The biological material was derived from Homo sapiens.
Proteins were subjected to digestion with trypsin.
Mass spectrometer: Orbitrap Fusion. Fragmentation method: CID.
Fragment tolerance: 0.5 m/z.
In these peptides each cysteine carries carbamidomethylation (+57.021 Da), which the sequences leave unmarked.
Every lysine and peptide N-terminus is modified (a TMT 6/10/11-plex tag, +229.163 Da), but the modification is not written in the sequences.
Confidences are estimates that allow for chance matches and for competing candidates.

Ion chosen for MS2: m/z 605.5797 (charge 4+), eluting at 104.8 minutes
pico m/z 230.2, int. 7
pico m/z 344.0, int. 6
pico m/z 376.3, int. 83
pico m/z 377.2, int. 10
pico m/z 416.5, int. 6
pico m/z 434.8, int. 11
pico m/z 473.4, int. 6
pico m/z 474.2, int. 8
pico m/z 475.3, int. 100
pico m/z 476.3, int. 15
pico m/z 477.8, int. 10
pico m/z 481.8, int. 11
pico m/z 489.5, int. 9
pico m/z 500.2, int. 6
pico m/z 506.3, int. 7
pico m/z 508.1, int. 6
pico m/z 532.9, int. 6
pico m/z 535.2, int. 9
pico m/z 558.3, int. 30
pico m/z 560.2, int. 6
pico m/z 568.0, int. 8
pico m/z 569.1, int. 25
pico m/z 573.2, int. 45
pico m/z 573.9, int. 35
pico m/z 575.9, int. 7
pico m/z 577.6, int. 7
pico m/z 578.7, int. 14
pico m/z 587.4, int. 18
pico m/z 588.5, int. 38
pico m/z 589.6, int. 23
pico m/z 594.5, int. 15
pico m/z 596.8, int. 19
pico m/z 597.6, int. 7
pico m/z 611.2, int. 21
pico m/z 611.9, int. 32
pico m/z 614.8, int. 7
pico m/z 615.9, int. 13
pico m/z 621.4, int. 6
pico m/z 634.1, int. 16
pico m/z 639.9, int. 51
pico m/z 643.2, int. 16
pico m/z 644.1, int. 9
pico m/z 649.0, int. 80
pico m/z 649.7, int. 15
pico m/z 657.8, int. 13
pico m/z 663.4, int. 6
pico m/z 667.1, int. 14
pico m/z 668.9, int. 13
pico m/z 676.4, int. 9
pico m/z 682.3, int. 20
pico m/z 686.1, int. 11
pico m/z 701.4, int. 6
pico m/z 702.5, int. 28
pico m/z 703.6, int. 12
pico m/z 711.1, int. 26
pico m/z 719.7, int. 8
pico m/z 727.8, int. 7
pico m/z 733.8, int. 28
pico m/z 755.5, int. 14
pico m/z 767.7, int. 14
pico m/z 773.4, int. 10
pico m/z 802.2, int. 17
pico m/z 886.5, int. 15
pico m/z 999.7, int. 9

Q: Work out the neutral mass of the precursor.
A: 2418.290 Da; that is (m/z − 1.00728) times 4.

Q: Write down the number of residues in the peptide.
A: 17 residues.

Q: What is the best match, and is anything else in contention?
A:
1. NVDQSLIHEAEHDNLVK - confident, 99%

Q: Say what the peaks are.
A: y1 = 376.3 | y1 13C = 377.2 | y2 = 475.3 | y2 13C = 476.3 | y6++ = 477.8 | b12+++ = 535.2 | b3 = 558.3 | b8++ or y8-H2O++ = 569.1 | y3 = 588.5 | y14+++ = 621.4 | b15+++ = 649.0 | b10++ = 668.9 | b16+++ = 682.3 | y4 = 702.5 | y4 13C = 703.6 | y10++ = 711.1 | b11++ = 733.8 | y11++ = 767.7 | b5 = 773.4 | b12++ = 802.2 | b6 = 886.5 | b7 = 999.7

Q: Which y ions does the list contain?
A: y1, y2, y3, y4, y6, y10, y11 and y14.

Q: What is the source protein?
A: Probable ATP-dependent RNA helicase DDX60 (DDX60, Q8IY21), residues 1196 to 1212.

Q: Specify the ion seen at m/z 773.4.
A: m/z 773.4 is b5: the first 5 residues (NVDQS), charge 1+.